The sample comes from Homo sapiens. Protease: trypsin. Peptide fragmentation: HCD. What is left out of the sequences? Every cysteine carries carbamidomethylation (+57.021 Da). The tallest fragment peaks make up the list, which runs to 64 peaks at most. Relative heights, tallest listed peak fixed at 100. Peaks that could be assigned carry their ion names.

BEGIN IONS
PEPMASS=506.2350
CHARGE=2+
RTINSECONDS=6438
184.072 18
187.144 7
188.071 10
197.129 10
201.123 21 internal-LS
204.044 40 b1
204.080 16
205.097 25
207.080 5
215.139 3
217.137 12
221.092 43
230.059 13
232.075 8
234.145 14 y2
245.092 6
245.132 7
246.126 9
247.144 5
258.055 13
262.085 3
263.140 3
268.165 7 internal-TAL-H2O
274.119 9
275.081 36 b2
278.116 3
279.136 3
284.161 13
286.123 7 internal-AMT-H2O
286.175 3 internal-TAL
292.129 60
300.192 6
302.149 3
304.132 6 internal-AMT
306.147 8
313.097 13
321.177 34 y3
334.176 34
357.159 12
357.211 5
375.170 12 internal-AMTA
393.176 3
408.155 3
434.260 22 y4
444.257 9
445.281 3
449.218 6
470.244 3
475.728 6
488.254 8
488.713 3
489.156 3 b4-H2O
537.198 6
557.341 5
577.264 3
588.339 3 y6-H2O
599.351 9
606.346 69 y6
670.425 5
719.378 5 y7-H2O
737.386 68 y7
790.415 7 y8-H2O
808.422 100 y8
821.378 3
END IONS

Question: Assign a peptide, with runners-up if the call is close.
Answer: (+43.01)-CAMTALSSK
Assignment confidence: 99%

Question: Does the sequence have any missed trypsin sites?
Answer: There are none.

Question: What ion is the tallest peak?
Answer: Peak m/z 808.422 -> y8: the last 8 residues (AMTALSSK), charge 1+.

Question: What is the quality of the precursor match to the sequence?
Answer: Computed m/z 506.2335, giving +2.9 ppm error.

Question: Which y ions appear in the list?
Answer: y2, y3, y4, y6, y7 and y8.